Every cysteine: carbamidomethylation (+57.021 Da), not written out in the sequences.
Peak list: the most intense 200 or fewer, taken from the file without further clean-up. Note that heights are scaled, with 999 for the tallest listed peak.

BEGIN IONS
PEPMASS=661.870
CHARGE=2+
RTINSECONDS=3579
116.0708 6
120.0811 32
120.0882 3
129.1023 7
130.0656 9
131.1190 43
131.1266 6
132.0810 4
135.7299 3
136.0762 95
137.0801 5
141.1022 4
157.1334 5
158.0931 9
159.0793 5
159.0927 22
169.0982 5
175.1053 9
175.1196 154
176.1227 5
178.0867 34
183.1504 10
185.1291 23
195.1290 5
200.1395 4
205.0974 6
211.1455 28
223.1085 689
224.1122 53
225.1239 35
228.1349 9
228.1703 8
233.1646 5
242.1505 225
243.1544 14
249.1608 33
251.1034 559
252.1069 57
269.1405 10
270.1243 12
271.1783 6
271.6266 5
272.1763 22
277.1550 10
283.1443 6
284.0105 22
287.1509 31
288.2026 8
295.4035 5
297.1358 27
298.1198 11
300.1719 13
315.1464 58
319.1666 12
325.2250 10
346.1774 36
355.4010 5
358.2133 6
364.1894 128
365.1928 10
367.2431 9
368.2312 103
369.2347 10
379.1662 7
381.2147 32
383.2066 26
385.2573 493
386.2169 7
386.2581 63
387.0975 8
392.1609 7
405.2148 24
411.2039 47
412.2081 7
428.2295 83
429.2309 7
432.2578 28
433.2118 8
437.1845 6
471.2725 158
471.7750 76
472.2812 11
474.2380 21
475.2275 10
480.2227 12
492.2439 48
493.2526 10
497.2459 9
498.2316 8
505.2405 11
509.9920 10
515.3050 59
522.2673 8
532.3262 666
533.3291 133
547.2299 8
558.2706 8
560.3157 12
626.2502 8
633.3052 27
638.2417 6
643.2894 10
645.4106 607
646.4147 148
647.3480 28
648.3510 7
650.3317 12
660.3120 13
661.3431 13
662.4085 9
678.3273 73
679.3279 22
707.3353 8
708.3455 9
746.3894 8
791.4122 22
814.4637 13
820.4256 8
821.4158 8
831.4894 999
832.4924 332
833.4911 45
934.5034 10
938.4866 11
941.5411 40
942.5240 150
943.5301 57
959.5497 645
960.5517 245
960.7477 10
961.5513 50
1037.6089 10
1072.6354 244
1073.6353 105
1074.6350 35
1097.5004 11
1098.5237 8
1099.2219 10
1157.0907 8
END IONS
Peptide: SYIQWLFPLR
How sure: 0.99
Mods: none; Chemical formula: C66H95N15O14; Theoretical neutral mass: 1321.7183 Da; Intensity explained: 87%; Protein's organism: Homo sapiens; Order not fixed by the main ion series: S1-Y2
Explained peaks: {"120.0811": "immonium F", "136.0762": "immonium Y", "137.0801": "immonium Y M+1", "158.0931": "y1-NH3", "159.0927": "immonium W", "175.1196": "y1", "176.1227": "y1 M+1", "183.1504": "internal PL-CO", "211.1455": "internal PL", "223.1085": "a2", "224.1122": "a2 M+1", "242.1505": "internal IQ", "243.1544": "internal IQ M+1", "249.1608": "internal YI-CO", "251.1034": "b2", "252.1069": "b2 M+1", "271.1783": "y2-NH3", "272.1763": "internal WL-CO", "277.1550": "internal YI", "287.1509": "internal QW-CO", "288.2026": "y2", "300.1719": "internal WL", "315.1464": "internal QW", "346.1774": "b3-H2O", "358.2133": "internal LFP", "364.1894": "b3", "365.1928": "b3 M+1", "368.2312": "y3-NH3", "369.2347": "y3-NH3 M+1", "385.2573": "y3", "386.2581": "y3 M+1", "405.2148": "internal YIQ", "428.2295": "internal IQW", "429.2309": "internal IQW M+1", "474.2380": "b4-H2O", "492.2439": "b4", "515.3050": "y4-NH3", "532.3262": "y4", "533.3291": "y4 M+1", "645.4106": "y5", "646.4147": "y5 M+1", "650.3317": "a5", "678.3273": "b5", "679.3279": "b5 M+1", "791.4122": "b6", "814.4637": "y6-NH3", "831.4894": "y6", "832.4924": "y6 M+1", "833.4911": "y6 M+2", "938.4866": "b7", "942.5240": "y7-NH3", "943.5301": "y7-NH3 M+1", "959.5497": "y7", "960.5517": "y7 M+1", "961.5513": "y7 M+2", "1072.6354": "y8", "1073.6353": "y8 M+1", "1074.6350": "y8 M+2"}

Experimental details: This sample is of Homo sapiens origin. Tandem mass spectra were obtained by HCD.